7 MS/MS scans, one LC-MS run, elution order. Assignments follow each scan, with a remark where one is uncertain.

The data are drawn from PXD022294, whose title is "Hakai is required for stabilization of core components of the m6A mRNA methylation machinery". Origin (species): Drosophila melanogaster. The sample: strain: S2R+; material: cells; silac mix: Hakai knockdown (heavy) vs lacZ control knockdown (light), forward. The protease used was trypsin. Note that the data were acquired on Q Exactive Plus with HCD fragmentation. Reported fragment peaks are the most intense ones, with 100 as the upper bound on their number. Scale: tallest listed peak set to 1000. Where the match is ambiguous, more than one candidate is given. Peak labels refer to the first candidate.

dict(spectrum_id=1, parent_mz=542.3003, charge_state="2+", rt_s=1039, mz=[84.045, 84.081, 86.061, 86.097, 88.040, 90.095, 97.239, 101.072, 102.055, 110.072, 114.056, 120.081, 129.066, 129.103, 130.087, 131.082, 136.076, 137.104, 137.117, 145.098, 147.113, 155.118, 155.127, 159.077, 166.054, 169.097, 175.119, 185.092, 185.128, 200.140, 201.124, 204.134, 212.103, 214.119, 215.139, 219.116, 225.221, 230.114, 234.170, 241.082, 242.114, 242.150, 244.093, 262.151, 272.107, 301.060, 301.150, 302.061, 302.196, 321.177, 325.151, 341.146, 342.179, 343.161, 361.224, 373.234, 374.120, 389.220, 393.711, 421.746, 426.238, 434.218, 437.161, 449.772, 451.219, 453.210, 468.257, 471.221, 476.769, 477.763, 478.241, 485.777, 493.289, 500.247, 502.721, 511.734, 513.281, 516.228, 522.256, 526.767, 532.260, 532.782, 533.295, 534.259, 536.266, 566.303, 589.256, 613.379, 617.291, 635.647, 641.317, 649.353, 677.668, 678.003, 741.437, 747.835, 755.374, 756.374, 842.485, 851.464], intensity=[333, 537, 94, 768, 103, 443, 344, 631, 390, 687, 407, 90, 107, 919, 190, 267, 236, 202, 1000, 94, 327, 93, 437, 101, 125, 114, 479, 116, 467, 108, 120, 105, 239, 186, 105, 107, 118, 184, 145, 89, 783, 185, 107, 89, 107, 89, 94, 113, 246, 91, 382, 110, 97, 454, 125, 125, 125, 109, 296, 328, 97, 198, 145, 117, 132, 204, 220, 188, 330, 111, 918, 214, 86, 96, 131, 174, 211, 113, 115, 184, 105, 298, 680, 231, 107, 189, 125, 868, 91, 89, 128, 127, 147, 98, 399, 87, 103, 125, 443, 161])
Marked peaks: y1 +R (175.119), y6 (613.379), y7 +Q (741.437), y8 +T (842.485), y8++ (421.746), y9++ +Q (485.777), b1 +(ac)-A (114.056), b2 +Q (242.114), b3 +T (343.161), b4 +Q (471.221), y9-H2O++ (476.769), b3-H2O (325.151), b4-H2O (453.210), a1 (86.061), a2 (214.119), parent-H2O++ (533.295), int. TQA (301.150), imm. Q-NH3 (84.045), imm. K-NH3 (84.081), imm. Q (101.072)
Best candidate: (ac)-AQTQAPAAKR (0.60)

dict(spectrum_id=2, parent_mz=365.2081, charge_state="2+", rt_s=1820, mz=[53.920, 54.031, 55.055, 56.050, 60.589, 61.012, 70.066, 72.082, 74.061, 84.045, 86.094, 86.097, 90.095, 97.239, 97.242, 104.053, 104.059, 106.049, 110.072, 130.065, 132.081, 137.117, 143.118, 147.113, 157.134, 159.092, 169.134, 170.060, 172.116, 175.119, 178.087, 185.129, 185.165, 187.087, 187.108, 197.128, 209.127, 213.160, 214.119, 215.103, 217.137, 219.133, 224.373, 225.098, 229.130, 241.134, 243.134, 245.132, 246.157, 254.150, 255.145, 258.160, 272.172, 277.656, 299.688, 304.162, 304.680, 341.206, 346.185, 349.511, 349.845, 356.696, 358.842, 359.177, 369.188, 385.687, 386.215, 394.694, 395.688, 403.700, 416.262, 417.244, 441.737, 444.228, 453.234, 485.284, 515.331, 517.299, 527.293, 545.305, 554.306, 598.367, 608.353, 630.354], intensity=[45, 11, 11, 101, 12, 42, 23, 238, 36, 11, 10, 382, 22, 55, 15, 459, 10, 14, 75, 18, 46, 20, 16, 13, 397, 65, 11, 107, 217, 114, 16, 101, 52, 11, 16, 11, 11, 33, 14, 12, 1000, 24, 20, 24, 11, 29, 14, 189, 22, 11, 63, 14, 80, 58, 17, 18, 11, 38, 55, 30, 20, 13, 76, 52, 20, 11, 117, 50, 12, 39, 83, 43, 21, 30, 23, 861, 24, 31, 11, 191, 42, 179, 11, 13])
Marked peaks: no assignments
Best candidate: no peptide assigned

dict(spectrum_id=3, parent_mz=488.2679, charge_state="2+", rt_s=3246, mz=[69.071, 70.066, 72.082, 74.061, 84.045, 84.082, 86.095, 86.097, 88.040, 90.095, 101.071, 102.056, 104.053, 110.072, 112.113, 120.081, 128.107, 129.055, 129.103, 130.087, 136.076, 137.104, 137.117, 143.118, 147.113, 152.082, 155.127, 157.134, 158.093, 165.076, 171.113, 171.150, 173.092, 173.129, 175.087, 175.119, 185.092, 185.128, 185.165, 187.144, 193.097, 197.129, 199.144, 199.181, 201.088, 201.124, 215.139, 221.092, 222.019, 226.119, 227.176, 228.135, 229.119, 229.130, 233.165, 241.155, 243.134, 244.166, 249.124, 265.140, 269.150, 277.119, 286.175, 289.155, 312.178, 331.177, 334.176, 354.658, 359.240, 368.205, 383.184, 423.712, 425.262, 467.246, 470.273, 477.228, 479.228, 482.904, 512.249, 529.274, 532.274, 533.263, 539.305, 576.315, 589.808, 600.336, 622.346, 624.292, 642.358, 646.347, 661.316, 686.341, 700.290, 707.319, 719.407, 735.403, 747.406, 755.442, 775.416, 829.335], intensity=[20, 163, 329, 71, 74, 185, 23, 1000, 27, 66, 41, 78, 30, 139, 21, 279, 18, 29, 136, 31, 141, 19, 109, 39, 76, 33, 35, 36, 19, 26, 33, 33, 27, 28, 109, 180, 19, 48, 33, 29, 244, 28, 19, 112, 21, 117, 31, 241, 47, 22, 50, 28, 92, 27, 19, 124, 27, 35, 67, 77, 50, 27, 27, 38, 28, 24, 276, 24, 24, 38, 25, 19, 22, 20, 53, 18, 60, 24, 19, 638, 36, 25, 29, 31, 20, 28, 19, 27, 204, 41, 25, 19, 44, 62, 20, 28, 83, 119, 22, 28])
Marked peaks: y1 +R (175.119), y4 +PQE (529.274), y4++ (265.140), y5 +I (642.358), y6 +I (755.442), b2 +GY (221.092), b3 +I (334.176), y1-NH3 (158.093), y4-NH3 (512.249), a2 (193.097), int. II-CO (199.181), int. PQ (226.119), int. II (227.176), imm. P (70.066), imm. E-H2O (84.045), imm. L/I (86.097), imm. Q (101.071), imm. E (102.056), imm. Y (136.076)
Best candidate: GYIIPQER (0.30)

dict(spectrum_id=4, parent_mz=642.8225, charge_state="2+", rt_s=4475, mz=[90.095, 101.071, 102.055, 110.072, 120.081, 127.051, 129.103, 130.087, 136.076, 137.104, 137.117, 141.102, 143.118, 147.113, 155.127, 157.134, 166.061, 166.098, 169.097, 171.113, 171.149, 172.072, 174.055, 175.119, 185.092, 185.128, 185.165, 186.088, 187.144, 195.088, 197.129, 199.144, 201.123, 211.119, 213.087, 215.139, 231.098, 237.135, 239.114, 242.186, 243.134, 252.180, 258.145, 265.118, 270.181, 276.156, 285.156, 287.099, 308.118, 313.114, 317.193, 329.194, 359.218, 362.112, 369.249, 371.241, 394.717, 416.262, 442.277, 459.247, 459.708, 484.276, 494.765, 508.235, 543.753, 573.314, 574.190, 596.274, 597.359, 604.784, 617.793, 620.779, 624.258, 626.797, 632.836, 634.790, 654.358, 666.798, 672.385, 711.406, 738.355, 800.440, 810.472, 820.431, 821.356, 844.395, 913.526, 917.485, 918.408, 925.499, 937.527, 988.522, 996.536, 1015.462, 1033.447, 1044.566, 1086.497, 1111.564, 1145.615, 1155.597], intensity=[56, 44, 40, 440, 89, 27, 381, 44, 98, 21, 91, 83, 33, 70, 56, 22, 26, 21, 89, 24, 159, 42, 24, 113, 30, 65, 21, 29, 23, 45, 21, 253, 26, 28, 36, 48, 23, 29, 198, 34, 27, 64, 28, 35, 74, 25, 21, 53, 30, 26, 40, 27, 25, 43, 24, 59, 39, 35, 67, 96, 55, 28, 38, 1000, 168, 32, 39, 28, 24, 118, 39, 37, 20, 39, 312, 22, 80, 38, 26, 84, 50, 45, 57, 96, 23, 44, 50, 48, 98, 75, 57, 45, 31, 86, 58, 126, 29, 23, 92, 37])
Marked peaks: no assignments
Best candidate: unassigned

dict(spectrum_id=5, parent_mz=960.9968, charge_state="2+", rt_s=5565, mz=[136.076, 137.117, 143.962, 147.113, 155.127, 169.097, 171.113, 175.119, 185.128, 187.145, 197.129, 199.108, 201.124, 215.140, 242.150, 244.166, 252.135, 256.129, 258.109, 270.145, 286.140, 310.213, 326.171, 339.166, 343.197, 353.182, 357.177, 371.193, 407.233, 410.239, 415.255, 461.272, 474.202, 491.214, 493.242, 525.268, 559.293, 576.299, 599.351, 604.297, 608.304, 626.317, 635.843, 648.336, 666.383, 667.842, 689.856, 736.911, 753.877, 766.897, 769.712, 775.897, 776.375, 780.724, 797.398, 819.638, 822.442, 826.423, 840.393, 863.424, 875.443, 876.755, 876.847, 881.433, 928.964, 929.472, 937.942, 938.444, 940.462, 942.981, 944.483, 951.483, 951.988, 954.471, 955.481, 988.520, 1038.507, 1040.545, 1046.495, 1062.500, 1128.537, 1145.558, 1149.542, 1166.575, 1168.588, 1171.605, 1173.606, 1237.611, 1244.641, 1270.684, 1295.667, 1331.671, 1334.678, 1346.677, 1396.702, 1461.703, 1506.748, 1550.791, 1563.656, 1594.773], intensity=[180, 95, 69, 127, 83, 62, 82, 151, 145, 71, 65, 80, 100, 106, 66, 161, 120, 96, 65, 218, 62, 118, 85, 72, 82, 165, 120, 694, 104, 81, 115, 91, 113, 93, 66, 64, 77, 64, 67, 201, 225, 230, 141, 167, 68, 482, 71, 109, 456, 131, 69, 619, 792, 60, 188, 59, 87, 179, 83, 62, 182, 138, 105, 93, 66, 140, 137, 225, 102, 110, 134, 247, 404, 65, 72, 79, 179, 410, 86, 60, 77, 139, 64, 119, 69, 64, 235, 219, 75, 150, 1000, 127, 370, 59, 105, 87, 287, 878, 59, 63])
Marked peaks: y1 +K (147.113), y3 +M(ox)L (407.233), y7 (822.442), y8 +E (951.483), y9 +S (1038.507), y10 +Q (1166.575), y11 +A (1237.611), y14 +PTA (1506.748), y14++ (753.877), y15++ +S (797.398), b2 +LT (215.140), b4 +IS (415.255), y10-NH3 (1149.542), b2-H2O (197.129), b3-H2O (310.213), b7-H2O (666.383), b12-H2O (1168.588), a2 (187.145)
Best candidate: LTISPTAAQSESNTIM(ox)LK (0.90)
Backbone bonds with an ion: 10 of 17
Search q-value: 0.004
Looks chimeric with: GFQEQSAGQLVPNDFQR [z=2] - y1 (175.119), y6 (776.375), y7 (875.443), y8 (988.520), b10 (1046.495), b11 (1145.558), y10 (1173.606), y11 (1244.641), y12 (1331.671)

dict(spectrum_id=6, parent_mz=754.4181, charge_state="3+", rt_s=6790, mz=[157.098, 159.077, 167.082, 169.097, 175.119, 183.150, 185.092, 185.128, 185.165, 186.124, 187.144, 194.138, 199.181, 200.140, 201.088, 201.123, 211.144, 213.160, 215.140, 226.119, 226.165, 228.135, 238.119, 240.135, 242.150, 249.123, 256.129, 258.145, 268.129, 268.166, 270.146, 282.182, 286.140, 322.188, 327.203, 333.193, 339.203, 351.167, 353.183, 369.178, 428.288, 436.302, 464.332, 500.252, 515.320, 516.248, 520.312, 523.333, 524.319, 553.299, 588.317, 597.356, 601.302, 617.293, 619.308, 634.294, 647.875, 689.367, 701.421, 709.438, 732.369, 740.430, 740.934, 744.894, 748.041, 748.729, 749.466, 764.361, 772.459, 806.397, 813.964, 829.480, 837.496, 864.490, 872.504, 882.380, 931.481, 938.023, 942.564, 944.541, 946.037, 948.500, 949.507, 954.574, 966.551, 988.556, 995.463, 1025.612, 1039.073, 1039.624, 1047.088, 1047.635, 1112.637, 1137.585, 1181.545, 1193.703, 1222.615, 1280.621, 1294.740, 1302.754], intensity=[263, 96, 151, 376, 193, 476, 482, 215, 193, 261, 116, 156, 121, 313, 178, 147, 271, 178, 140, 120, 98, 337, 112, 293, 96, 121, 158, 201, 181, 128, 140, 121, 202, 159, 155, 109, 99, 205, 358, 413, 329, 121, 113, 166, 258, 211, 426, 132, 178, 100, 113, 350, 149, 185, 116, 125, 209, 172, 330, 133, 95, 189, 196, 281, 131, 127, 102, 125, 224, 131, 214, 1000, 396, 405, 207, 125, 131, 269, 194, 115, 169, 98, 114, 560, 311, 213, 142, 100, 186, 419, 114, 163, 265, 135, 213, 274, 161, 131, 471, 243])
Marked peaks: no assignments
Best candidate: unassigned

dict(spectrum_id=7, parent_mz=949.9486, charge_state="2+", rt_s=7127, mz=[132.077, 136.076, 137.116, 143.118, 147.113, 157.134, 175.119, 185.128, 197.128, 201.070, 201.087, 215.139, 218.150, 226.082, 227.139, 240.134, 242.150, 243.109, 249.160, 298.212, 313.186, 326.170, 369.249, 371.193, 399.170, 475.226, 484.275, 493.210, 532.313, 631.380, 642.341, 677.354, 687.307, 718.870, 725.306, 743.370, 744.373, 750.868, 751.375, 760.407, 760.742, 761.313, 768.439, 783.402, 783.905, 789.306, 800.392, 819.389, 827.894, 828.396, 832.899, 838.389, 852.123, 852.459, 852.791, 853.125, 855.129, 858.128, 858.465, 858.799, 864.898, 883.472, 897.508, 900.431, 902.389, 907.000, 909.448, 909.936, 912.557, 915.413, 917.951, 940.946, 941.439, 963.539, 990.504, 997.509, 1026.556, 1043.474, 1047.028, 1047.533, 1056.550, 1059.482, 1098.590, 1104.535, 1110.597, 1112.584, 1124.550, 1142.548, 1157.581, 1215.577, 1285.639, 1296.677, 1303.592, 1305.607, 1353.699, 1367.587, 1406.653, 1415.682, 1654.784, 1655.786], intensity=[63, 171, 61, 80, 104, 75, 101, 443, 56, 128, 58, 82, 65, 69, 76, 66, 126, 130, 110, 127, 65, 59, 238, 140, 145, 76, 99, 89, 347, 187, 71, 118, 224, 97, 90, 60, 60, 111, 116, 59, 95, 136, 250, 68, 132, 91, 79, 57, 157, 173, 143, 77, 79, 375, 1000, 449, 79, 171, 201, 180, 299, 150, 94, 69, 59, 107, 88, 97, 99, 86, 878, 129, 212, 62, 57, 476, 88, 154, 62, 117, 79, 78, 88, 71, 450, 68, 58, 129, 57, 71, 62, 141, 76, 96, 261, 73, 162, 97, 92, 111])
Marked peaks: no assignments
Best candidate: unidentified